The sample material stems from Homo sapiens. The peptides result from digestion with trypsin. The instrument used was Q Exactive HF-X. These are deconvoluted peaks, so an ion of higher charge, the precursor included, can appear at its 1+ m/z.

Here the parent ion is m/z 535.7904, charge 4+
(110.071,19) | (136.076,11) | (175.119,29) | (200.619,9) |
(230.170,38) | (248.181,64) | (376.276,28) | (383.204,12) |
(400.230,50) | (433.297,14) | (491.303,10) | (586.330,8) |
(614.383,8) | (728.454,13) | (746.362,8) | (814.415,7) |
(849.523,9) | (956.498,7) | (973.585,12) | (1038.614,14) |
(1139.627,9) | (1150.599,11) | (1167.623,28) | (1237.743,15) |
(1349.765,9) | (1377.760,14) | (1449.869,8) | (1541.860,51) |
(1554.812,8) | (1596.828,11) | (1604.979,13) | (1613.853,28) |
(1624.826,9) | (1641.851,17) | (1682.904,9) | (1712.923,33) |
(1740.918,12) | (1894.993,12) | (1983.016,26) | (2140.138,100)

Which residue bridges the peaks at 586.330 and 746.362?
Gap of 160.032 observed, consistent with residue mass 160.031 for cysteine (C) with carbamidomethylation.

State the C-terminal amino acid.
That is arginine (R).

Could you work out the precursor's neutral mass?
Taking the proton mass 1.00728 off the m/z and then multiplying by 4 gives 2139.132 Da.

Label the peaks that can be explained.
175.119 y1 | 200.619 y4(2+) | 230.170 cleaved tag | 383.204 y4-NH3 | 400.230 y4 | 586.330 y6 | 614.383 b3 | 746.362 y7 | 956.498 y9 | 1167.623 b7-NH3 | 1377.760 b9-NH3 | 1554.812 b10 | 1613.853 a11 | 1624.826 b11-NH3 | 1641.851 b11 | 1712.923 a12 | 1740.918 b12 | 1894.993 b14 | 2140.138 prec

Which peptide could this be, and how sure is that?
* (+229.16)-IRDNWNRPIC(+57.02)SVPGAR	99%

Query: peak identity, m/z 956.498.
Peak at m/z 956.498, assigned y9: the last 9 residues (PICSVPGAR), charge 1+.

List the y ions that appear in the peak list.
y1, y4, y6, y7 and y9.

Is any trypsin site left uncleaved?
1: after R2.